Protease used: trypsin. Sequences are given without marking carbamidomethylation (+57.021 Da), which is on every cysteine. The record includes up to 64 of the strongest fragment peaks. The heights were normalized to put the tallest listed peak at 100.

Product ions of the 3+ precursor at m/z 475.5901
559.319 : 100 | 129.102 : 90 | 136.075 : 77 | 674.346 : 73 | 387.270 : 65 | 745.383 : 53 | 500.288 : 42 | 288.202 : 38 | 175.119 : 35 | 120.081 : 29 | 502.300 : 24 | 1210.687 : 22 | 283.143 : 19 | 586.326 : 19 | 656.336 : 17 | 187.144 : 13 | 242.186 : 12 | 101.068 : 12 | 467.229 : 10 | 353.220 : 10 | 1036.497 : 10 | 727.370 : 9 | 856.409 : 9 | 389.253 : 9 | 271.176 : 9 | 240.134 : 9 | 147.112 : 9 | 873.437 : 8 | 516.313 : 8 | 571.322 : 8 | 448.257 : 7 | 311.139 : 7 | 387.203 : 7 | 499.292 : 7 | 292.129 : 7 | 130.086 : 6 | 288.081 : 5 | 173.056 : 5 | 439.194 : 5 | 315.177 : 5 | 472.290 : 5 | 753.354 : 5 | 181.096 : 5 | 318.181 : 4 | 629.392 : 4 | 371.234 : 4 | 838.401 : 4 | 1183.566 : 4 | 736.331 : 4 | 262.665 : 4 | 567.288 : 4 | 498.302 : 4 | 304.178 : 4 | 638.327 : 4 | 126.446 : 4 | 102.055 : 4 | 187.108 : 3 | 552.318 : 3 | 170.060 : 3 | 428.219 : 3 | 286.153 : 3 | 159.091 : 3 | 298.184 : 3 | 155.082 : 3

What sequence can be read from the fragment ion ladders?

Given a precursor m/z of 475.5901 and a charge of 3+, the neutral mass equals 1423.748 Da.

y ladder from the C-terminus, baseline water + proton = 19.018:
y1 175.119: +156.101 = R
y2 288.202: +113.083 = L/I
y3 387.270: +99.068 = V
y4 502.300: +115.030 = perhaps D
y5 559.319: +57.019 = G
y6 674.346: +115.027 = D
y7 745.383: +71.037 = A
y8 873.437: +128.054 = Q
y9 1036.497: +163.060 = Y
y10 1183.566: +147.069 = F
Step from the last y ion to MH+: 241.19 = a gap consistent with K + L/I

b ions, from the N-terminus, starting at a proton (1.007):
b2 242.186: +241.179 = a gap consistent with K + L/I
b3 389.253: +147.067 = F
b4 552.318: +163.065 = Y

Putting the steps together: [gap 241.179]FYQADG[gap 115.030]VLR. This is not a full sequence. Leu and Ile weigh the same, so both are written L.

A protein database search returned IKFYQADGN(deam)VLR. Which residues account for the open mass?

241.179 = IK (calculated 241.179)
115.030 = N(deam) (calculated 115.027)
Its calculated mass is 1423.746 Da, and the precursor gives 1423.748.

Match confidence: 0.99
Annotation:
y5	559.319
Y immonium	136.075
y6	674.346
y3	387.270
y7	745.383
y2	288.202
y1	175.119
F immonium	120.081
y4	502.300
int(FY-CO)	283.143
y11++	656.336
b2	242.186
y9	1036.497
y7-H2O	727.370
y8-NH3	856.409
b3	389.253
y2-NH3	271.176
y8	873.437
int(FY)	311.139
int(YQ)	292.129
int(DGN(deam))	288.081
int(DG)	173.056
int(FYQ)	439.194
y10	1183.566
int(KFYQ)	567.288
b4	552.318
y8-H2O++	428.219